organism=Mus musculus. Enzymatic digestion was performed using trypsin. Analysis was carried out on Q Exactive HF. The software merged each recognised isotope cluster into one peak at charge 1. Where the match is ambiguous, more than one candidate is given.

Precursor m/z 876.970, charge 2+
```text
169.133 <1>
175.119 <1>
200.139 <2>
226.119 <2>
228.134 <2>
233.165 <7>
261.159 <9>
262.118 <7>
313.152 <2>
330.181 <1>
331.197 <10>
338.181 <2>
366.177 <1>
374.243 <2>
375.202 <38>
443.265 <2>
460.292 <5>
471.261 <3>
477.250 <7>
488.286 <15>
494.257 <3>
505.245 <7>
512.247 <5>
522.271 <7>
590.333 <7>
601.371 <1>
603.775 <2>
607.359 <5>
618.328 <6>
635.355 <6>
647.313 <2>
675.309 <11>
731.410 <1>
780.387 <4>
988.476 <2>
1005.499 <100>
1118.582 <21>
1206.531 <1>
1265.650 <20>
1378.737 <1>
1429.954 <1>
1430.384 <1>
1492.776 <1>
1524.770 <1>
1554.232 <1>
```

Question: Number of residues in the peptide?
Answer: Number of residues: 15.

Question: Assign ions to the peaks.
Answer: 200.139 [internal NL-28], 226.119 [internal PQ], 228.134 [internal NL], 233.165 [a2], 261.159 [b2], 262.118 [internal FN], 313.152 [internal PQS], 331.197 [y3], 374.243 [internal LFI], 375.202 [b3], 460.292 [a4], 471.261 [b4-17], 488.286 [b4], 494.257 [y4], 512.247 [internal PQSAQ], 522.271 [internal FNLF], 607.359 [a5], 618.328 [b5-17], 635.355 [b5], 675.309 [internal PQSAQY], 731.410 [b6-17], 780.387 [y7], 988.476 [y9-17], 1005.499 [y9], 1118.582 [y10], 1265.650 [y11], 1378.737 [y12], 1492.776 [y13]

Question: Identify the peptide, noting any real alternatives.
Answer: IFNLFIPQSAQYPSK, probability 99%

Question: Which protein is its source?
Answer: NACHT, LRR and PYD domains-containing protein 4C (Nlrp4c, Q3TKR3), residues 375 to 389 (not unique: other genes encoding it, 1).

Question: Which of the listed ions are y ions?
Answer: y3, y4, y7, y9, y10, y11, y12 and y13.

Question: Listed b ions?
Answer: b2, b3, b4 and b5.

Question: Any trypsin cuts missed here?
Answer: Count: 0.